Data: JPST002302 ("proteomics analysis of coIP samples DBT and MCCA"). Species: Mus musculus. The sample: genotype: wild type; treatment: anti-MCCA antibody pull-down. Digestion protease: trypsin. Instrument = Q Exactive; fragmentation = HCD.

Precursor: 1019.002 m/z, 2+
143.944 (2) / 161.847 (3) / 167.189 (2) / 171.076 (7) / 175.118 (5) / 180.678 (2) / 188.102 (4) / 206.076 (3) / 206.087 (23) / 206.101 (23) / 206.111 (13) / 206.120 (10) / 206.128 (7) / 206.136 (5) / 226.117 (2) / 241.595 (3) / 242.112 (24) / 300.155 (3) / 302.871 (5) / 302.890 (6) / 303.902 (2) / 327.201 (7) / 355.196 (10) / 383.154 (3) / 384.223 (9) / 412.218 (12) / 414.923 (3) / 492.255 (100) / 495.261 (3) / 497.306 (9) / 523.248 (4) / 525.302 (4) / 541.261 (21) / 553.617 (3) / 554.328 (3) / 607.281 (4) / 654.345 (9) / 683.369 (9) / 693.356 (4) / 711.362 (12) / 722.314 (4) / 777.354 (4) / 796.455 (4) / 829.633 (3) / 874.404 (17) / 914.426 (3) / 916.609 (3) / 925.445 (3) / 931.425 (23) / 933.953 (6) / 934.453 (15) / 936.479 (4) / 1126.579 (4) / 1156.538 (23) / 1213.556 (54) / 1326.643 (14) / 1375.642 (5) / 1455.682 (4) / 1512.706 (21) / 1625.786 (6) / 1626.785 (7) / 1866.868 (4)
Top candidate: GLP(ox)GALGEIGPQGPP(ox)GDP(ox)GFR, 0.70; else other, 0.30
Precursor neutral mass: 2035.989 Da
Annotated peaks: 492.255 y4; 1213.556 y12; 242.112 internal P(ox)GA; 1156.538 y11; 931.425 y9; 1512.706 y15; 541.261 internal P(ox)GALGE; 874.404 y8; 1326.643 y13; 711.362 b8; 412.218 b5; 355.196 internal LP(ox)GA; 384.223 a5; 497.306 a6; 683.369 a8; 1626.785 y16 iso1; 171.076 internal P(ox)G; 933.953 y19^2+; 1625.786 y16; 175.118 y1; 525.302 b6; 607.281 y5; 693.356 b8-H2O; 777.354 y7; 1455.682 y14; 300.155 internal LGE; 925.445 y19-NH3^2+; 383.154 internal PP(ox)GD; 226.117 internal PQ